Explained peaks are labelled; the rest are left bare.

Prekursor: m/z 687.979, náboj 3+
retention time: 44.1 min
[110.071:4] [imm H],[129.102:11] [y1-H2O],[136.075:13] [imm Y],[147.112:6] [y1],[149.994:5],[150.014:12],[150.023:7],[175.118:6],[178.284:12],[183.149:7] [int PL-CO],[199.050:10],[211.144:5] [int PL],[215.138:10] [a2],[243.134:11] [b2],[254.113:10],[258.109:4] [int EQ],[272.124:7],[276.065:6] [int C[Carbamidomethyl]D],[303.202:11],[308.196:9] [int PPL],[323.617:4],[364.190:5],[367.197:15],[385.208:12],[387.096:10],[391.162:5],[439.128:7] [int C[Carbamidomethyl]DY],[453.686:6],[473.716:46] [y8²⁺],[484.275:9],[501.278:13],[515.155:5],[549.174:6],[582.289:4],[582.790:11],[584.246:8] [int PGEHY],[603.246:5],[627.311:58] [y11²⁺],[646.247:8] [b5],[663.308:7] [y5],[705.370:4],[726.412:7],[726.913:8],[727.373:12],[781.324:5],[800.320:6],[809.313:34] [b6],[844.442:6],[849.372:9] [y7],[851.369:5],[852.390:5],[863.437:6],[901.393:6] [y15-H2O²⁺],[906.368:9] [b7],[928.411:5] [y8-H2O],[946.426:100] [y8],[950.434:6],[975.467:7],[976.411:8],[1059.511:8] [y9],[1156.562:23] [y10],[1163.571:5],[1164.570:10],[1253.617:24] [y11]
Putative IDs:
  IEQC[Carbamidomethyl]DYPPLPGEHYSEK 99%
Elemental formula: C91H132N22O31S
Share of listed intensity explained: 60%
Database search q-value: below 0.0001
Protein's organism: Homo sapiens
Measured neutral mass: 2060.915 Da
Stretches of unproven order: I1-E2, Q3-D5, G11-E12, H13-E16

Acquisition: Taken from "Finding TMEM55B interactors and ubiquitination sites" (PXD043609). Sample organism: Homo sapiens. Sample conditions: strain: U2OS; material: cells; genotype: overexpression of TMEM55B-GFP; extract: GFP immunoprecipitation, gel bands. Digest: trypsin. MS/MS on Orbitrap Fusion Lumos, fragmentation by HCD.